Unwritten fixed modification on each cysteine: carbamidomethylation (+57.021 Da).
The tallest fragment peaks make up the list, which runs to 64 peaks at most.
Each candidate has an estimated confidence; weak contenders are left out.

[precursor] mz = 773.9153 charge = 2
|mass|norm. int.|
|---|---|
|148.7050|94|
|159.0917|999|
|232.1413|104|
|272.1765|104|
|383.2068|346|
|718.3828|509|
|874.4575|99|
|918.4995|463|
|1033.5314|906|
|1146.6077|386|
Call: LTWLDSITSQAVGR
Match confidence: fairly confident
Other contenders: none
Elemental formula: C68H111N19O22
Error: +0.6 ppm
Intensity explained: 93%
Bonds covered: 5 of 13
Matched peaks:
* 232.1413 = y2
* 718.3828 = y7
* 918.4995 = y9
* 1033.5314 = y10
* 1146.6077 = y11
* 383.2068 = b3-H2O
* 159.0917 = Imm-W

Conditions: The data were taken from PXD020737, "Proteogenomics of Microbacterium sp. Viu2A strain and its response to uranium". Species: Microbacterium sp. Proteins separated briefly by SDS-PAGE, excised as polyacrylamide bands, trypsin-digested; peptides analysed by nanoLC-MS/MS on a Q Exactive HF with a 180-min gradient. Conditions of this sample: strain: Viu2A. Digested with trypsin. The spectra were recorded on Q Exactive HF.